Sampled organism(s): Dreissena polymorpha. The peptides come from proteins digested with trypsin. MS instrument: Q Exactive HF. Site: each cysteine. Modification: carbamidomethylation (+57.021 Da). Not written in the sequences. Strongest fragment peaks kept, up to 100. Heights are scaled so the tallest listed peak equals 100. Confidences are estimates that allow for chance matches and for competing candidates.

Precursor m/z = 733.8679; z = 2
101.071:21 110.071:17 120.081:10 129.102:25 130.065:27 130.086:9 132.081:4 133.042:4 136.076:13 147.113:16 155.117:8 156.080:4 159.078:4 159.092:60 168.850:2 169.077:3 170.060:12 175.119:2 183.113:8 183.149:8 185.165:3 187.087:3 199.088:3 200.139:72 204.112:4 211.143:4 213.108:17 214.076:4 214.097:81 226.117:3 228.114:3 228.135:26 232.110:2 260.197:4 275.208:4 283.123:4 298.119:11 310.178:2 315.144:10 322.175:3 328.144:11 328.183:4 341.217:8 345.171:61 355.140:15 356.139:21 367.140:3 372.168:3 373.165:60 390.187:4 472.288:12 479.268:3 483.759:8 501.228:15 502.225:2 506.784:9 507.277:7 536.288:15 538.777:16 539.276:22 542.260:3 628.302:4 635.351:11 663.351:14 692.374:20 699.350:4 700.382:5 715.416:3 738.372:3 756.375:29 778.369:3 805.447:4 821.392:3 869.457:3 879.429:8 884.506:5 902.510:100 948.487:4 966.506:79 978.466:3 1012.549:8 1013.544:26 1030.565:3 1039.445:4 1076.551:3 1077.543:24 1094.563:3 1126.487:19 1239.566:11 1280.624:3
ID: WWQPLGYGGM(ox)KK, probability 99%
Modifications: oxidation on M10; Elemental formula: C70H99N17O16S; Mass error: +2.5 ppm; Intensity explained: 51%; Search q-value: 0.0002; Protein match: Reelin (DPMN_131701, A0A9D4FR46); Organism: Dreissena polymorpha
Ions assigned: 147.11 [y1], 275.21 [y2], 479.27 [y4], 536.29 [y5], 699.35 [y6], 756.38 [y7], 869.46 [y8], 966.51 [y9], 483.76 [y9^2+], 1094.56 [y10], 1280.62 [y11], 373.17 [b2], 501.23 [b3], 129.10 [y1-18], 130.09 [y1-17], 472.29 [y5-64], 635.35 [y6-64], 692.37 [y7-64], 902.51 [y9-64], 1030.57 [y10-64], 1077.54 [y10-17], 539.28 [y10-17^2+], 345.17 [a2], 101.07 [imm. Q], 136.08 [imm. Y], 159.09 [imm. W]